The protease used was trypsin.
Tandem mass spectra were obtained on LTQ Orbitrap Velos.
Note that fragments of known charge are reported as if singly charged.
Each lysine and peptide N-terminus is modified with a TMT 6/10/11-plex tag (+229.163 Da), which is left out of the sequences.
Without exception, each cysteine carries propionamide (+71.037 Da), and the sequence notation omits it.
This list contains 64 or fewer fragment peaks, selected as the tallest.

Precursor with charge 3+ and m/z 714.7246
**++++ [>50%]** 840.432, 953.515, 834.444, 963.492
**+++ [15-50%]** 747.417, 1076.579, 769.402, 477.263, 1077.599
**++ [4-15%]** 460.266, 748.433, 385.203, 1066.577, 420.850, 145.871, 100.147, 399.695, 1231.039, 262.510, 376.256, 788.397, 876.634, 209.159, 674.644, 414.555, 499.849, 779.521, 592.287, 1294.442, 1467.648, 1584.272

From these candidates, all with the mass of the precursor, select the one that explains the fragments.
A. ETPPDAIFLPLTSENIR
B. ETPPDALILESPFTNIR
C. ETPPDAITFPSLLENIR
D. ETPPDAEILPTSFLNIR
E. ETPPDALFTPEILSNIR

B, i.e. ETPPDALILESPFTNIR. The b and y ions that match come to 4 for A, 8 for B, 4 for C, 3 for D and 4 for E.

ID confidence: firm
Fragment ions:
840.432 → b6
953.515 → b7
834.444 → y7
963.492 → y8
747.417 → y6
1076.579 → y9
769.402 → b5
460.266 → b2